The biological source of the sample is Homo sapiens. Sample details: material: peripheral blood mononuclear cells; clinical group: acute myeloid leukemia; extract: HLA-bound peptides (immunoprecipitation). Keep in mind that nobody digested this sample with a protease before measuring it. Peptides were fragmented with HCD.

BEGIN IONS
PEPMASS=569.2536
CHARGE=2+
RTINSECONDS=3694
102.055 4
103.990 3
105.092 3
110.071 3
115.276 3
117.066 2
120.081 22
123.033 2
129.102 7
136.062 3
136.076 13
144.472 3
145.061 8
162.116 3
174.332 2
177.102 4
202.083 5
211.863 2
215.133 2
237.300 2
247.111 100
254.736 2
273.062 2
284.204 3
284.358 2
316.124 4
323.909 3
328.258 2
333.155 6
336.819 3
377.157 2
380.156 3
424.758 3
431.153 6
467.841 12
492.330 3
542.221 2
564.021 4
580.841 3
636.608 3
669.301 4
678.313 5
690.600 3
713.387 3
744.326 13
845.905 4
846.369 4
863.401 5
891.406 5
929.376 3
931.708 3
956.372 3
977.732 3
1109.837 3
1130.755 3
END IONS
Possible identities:
  SGGNDKQGFPM (confidence 0.99)
Modifications: none; Molecular formula: C47H72N14O17S; Calculated mass: 1136.4921 Da; Precursor mass error: +0.5 ppm; Share of listed intensity explained: 56%; Cleavages seen: 6 of 10; From protein: Small ribosomal subunit protein eS6 (RPS6, P62753); Location: 53-63; Measured neutral mass: 1136.493 Da; Order taken from the database: S1-G2, K6-G8, P10-M11
Annotated peaks:
m/z 247.11: y2
m/z 145.06: b2
m/z 202.08: b3
m/z 316.12: b4
m/z 431.15: b5
m/z 744.33: b8
m/z 891.41: b9
m/z 542.22: b6-17
m/z 669.30: b7-18
m/z 117.07: a2
m/z 863.40: a9
m/z 333.16: int(QGF)
m/z 120.08: imm F